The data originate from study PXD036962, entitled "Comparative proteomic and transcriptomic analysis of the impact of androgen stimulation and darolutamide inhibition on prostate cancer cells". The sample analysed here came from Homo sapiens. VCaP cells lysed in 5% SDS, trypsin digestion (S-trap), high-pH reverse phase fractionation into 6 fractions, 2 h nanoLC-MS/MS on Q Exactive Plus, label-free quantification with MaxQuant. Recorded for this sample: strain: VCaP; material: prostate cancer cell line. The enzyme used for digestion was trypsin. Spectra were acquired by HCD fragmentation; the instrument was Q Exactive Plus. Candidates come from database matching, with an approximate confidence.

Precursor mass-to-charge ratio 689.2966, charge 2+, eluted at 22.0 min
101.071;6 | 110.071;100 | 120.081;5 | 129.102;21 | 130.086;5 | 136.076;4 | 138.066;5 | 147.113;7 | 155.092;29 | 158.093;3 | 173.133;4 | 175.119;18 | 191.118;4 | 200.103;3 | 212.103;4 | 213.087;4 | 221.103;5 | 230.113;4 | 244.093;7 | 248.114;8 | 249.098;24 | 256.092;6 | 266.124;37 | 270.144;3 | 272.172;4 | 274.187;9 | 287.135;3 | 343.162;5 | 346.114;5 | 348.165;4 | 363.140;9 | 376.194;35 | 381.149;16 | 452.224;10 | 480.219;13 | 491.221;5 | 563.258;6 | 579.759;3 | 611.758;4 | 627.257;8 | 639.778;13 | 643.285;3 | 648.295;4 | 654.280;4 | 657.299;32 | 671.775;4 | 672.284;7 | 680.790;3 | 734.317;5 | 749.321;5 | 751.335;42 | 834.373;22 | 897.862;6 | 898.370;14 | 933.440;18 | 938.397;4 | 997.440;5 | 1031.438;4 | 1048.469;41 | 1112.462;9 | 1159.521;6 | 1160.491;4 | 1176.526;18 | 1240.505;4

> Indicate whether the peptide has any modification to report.
Yes. On the peptide: oxidation on M5.

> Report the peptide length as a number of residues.
The peptide is 11 residues long.

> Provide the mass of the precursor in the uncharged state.
The value is 1376.579 Da, the product of (m/z − 1.00728) and 2.

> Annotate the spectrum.
y1: 175.119
y3: 376.194
y4: 491.221
y5: 654.280
y6: 751.335
y7: 898.370
y8: 997.440
y9: 1112.462
b2: 266.124
b3: 381.149
b4: 480.219
b5: 627.257
y1-NH3: 158.093
y6-NH3: 734.317
y7-CH4SO: 834.373
y8-CH4SO: 933.440
y9-CH4SO: 1048.469
y10-CH4SO: 1176.526
y10-H2O 2+: 611.758
b2-H2O: 248.114
b2-NH3: 249.098
b3-H2O: 363.140
b5-CH4SO: 563.258
b8-CH4SO: 938.397
a4: 452.224
parent-CH4SO 2+: 657.299
parent-NH3 2+: 680.790
int. QD: 244.093
int. QDV: 343.162
imm. Q: 101.071
imm. H: 110.071
imm. Y: 136.076

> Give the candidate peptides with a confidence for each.
  HQDVM(+15.99)PYDSNR: 0.99

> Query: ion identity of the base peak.
m/z 110.071 is imm. H: the immonium ion of histidine.

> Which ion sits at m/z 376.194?
The annotation at m/z 376.194 is y3, which stands for the last 3 residues (SNR), charge 1+.